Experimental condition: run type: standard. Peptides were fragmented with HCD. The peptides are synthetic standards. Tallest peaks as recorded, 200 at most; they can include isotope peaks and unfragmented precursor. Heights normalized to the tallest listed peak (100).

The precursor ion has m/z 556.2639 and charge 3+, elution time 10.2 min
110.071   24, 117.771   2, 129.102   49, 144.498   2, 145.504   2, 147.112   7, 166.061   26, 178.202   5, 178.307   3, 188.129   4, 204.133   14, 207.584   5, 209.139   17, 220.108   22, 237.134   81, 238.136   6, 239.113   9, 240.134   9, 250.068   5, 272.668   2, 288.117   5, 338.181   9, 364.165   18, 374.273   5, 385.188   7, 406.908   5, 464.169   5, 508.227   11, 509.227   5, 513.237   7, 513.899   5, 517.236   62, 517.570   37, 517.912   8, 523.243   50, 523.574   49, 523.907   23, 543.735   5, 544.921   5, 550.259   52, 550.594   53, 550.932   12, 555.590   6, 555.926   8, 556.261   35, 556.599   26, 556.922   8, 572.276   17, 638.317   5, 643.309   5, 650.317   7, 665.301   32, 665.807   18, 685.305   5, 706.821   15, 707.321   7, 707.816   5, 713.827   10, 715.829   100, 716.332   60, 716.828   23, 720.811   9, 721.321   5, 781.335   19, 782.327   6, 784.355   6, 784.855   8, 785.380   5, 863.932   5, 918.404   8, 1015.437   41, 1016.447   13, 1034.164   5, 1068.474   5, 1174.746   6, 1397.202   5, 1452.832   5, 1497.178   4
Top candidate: VHTGEKPHGC[Carbamidomethyl]SIC[Carbamidomethyl]GK (confidence 99%)
Chemical formula: C68H111N23O22S2
Precursor mass error: -1.0 ppm
Matched intensity: 73%
Measured neutral mass: 1665.770 Da
Stretches of unproven order: G4-E5, G9-I12
Peak identities: immonium H at 110.071, y1-H2O at 129.102, y1 at 147.112, y2 at 204.133, a2 at 209.139, b2 at 237.134, b2 isotope at 238.136, int. HT at 239.113, int. TGE at 288.117, b3 at 338.181, y3 at 364.165, y9 2+ at 508.227, y14 3+ at 523.243, y14 3+ isotope at 523.574, y14 3+ 2nd isotope at 523.907, b10-NH3 2+ at 543.735, p-H2O 3+ at 550.259, p-H2O 3+ isotope at 550.594, p-H2O 3+ 2nd isotope at 550.932, p 3+ at 556.261, p 3+ isotope at 556.599, y10 2+ at 572.276, b12-H2O 2+ at 643.309, y12 2+ at 665.301, y12 2+ isotope at 665.807, y13-H2O 2+ at 706.821, y13-H2O 2+ isotope at 707.321, y13-H2O 2+ 2nd isotope at 707.816, y13 2+ at 715.829, y13 2+ isotope at 716.332, y13 2+ 2nd isotope at 716.828, y7 at 781.335, y14 2+ at 784.355, y14 2+ isotope at 784.855, y8 at 918.404, y9 at 1015.437, y9 isotope at 1016.447